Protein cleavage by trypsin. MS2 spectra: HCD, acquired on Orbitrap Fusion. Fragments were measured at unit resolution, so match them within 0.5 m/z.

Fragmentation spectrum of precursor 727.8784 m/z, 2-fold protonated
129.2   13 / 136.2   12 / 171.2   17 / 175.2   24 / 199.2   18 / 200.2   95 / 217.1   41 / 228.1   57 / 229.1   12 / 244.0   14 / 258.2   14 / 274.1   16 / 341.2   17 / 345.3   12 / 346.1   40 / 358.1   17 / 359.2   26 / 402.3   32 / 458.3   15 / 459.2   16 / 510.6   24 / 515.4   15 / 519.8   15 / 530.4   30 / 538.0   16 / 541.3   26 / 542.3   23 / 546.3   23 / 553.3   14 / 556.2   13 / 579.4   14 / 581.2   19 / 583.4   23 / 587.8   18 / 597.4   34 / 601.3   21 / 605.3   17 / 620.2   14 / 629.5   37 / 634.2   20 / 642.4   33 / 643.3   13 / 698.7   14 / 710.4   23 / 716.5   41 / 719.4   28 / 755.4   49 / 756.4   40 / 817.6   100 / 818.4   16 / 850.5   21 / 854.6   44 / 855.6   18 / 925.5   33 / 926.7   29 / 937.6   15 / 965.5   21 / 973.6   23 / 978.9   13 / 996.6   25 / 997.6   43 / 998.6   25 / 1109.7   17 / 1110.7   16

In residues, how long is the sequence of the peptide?
14 residues.

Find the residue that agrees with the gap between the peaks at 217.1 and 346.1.
Observed difference: 129.0. Matching residue: glutamate (E). Residue mass: 129.0.

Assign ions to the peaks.
341.2 -> y3, 541.3 -> y5, 642.4 -> y6, 755.4 -> y7, 854.6 -> y8, 925.5 -> y9, 996.6 -> y10, 1109.7 -> y11, 217.1 -> b2, 346.1 -> b3, 459.2 -> b4, 601.3 -> b6, 129.2 -> y1-H2O, 643.3 -> y6 isotope, 855.6 -> y8 isotope

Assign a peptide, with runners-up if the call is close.
TDELAAVITAEHGK
Certainty: secure, 99%

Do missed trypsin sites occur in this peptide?
There are none.

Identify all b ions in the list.
b2, b3, b4 and b6.

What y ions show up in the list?
y3, y5, y6, y7, y8, y9, y10 and y11.

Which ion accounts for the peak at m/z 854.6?
m/z 854.6 = y8; the last 8 residues (VITAEHGK), charge 1+.